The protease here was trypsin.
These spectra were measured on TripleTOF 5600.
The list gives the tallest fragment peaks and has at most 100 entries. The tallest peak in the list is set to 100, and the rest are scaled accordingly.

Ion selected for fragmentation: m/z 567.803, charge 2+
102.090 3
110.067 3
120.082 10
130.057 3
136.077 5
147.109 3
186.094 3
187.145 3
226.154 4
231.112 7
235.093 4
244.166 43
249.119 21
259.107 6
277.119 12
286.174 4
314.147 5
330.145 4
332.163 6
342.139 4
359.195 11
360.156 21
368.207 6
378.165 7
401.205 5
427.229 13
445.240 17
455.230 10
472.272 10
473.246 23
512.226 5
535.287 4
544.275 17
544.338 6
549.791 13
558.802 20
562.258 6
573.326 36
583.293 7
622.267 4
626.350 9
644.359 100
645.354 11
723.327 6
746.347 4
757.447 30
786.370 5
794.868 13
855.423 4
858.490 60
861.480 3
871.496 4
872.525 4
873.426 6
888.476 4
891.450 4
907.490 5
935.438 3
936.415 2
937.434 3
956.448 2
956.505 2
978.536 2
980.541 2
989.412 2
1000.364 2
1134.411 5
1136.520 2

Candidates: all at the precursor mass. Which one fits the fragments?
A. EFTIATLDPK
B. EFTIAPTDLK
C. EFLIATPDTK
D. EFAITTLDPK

A; EFTIATLDPK. For the b and y ions, the match counts are 11 for A, 7 for B, 3 for C and 8 for D.

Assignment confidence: 99%
Peak assignments: 120.082 is immonium F, 147.109 is y1, 226.154 is y2-H2O, 244.166 is y2, 249.119 is a2, 259.107 is b2-H2O, 277.119 is b2, 286.174 is internal TIA, 359.195 is y3, 360.156 is b3-H2O, 378.165 is b3, 401.205 is internal ATLD, 472.272 is y4, 473.246 is b4-H2O, 544.275 is b5-H2O, 558.802 is precursor-H2O(2+), 573.326 is y5, 626.350 is y6-H2O, 644.359 is y6, 645.354 is y6 M+1, 757.447 is y7, 858.490 is y8, 873.426 is b8-H2O, 891.450 is b8